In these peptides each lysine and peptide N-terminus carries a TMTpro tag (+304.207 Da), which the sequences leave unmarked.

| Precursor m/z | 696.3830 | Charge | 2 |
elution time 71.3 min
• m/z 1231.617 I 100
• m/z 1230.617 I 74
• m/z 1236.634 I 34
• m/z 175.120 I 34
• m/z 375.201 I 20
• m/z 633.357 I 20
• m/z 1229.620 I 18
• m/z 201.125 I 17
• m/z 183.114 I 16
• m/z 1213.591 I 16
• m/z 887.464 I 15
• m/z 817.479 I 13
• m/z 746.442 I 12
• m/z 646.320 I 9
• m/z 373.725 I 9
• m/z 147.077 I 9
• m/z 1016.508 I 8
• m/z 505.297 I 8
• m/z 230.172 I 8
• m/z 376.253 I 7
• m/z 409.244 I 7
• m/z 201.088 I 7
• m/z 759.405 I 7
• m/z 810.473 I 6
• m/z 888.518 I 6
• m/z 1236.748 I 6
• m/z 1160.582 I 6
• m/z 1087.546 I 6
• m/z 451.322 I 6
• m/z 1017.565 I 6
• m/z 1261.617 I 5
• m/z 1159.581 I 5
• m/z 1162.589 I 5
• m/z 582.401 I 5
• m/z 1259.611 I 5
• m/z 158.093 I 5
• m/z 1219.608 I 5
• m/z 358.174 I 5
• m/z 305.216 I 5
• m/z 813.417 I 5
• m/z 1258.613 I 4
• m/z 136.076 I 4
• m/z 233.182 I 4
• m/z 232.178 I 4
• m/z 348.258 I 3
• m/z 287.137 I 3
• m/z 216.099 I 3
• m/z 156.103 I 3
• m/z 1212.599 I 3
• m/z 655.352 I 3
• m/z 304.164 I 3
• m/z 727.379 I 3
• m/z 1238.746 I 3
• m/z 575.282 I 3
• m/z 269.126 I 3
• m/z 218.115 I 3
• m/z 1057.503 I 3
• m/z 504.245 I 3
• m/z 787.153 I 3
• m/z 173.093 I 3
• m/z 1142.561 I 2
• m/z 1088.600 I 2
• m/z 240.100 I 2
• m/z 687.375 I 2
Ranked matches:
#1 AEQLAAEAER - 99%
Monoisotopic mass: 1390.7377 Da; Species: Mus musculus; Order not shown by the fragments: none
Ions assigned:
y1	175.120
y2	304.164
y3	375.201
y4	504.245
y5	575.282
y6	646.320
y7	759.405
y8	887.464
y9	1016.508
b1	376.253
b2	505.297
b3	633.357
b4	746.442
b5	817.479
b6	888.518
b7	1017.565
b8	1088.600
y1-NH3	158.093
y2-NH3	287.137
y3-NH3	358.174
a1	348.258
precursor-H2O(2+)	687.375
intact tag	305.216

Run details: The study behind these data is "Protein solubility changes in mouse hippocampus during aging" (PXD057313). Derived from Mus musculus. The study examines how protein solubility changes in the mouse hippocampus during aging, profiling soluble and insoluble protein fractions. Samples from different ages and fractions were labelled with 18-plex TMT, pooled, and fractionated by basic pH reverse phase chromatography, so each run holds all conditions. Experimental condition: run type: fraction series; material: hippocampus; fraction: 20. Peptides were generated by digestion with trypsin. Acquisition details: instrument Orbitrap Exploris 480, fragmentation HCD.